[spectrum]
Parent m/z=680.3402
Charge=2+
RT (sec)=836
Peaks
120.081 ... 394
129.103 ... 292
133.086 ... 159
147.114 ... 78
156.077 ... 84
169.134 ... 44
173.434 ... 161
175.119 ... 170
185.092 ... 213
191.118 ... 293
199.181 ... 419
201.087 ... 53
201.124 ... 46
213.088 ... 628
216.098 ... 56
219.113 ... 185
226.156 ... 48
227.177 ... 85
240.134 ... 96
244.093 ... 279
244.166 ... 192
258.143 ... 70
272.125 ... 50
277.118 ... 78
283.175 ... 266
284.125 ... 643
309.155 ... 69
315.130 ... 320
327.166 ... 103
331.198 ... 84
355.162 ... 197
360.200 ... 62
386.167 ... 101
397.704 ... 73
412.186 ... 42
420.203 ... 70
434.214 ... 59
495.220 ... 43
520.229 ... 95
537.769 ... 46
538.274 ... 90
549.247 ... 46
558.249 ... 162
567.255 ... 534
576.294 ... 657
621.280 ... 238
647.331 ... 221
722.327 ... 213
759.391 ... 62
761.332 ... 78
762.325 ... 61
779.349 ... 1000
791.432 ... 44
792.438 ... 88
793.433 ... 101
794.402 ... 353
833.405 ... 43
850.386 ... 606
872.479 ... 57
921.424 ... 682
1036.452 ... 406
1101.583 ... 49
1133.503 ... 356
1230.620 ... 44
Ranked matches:
1) LLPDAAGTTC[Carbamidomethyl]GQR - high
Modifications: carbamidomethylation on C10
Chemical formula: C55H94N18O20S
Calculated mass: 1358.6612 Da
Explained intensity: 57%
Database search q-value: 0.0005
Observed mass: 1358.666 Da
Identified fragments: 175.119 y1; 185.092 internal-PD-CO; 199.181 a2; 213.088 internal-PD; 227.177 b2; 284.125 internal-PDA; 315.130 internal-DAAG; 355.162 internal-PDAA; 360.200 y3; 412.186 internal-PDAAG; 520.229 y4; 558.249 y11-H2O^2; 567.255 y11^2; 621.280 y5; 722.327 y6; 761.332 y7-H2O; 762.325 y7-NH3; 779.349 y7; 850.386 y8; 921.424 y9; 1036.452 y10; 1133.503 y11

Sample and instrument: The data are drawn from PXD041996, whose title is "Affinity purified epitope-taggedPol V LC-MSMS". Species of origin: Arabidopsis thaliana. The sample: strain: T87 cell line; material: cultured cells; genotype: stably expressing 3xFLAG-10xHis-NRPE1 and GFP; extract: anti-FLAG affinity purified Pol V complex; medium: JPL3 medium. Digestion of the proteins employed trypsin. Acquisition: HCD on Q Exactive.